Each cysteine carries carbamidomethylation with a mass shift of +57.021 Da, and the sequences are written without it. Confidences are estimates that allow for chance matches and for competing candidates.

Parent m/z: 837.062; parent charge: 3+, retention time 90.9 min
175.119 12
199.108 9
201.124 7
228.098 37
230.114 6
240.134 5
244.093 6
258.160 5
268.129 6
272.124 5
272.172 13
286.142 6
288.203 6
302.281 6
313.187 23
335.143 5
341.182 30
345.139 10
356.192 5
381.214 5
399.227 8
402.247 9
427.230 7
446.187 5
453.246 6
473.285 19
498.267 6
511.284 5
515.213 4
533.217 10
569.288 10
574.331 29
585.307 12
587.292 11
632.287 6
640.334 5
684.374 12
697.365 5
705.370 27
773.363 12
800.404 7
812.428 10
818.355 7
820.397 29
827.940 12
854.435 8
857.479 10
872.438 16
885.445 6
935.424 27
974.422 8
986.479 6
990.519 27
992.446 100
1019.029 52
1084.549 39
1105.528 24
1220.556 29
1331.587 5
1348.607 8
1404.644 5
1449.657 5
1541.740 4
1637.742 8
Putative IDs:
  GMPTSLWVSTTQDLGDDMTANLR	confident, 99%
Mods: none | Elemental formula: C105H169N29O38S2 | Calculated monoisotopic mass: 2508.1625 Da | Explained intensity: 51% | Cleavages seen: 15 of 22 | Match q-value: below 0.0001 | Stretches of unproven order: G1-W7, S9-T10
Annotation: [(992.446, "y9"), (820.397, "y7"), (574.331, "y5"), (1220.556, "y11"), (705.370, "y6"), (935.424, "y8"), (1105.528, "y10"), (473.285, "y4"), (872.438, "b8"), (585.307, "internal-PTSLW"), (684.374, "internal-PTSLWV"), (175.119, "y1"), (773.363, "b7"), (345.139, "internal-TQD"), (199.108, "internal-PT"), (402.247, "y3"), (399.227, "internal-PTSL"), (1348.607, "y12"), (1637.742, "y15"), (201.124, "internal-SL"), (230.114, "internal-TQ"), (288.203, "y2"), (244.093, "internal-QD"), (1449.657, "y13"), (1331.587, "y12-NH3"), (1404.644, "b13"), (446.187, "internal-TTQD")]

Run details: Sample source (organism): Ectocarpus siliculosus. Sample details: strain: Ec32; material: histones from isolated nuclei; extract: acid-extracted histones, SDS-PAGE gel band, protease digest. The protease used was trypsin. Which instrument and fragmentation? Q Exactive HF-X and HCD.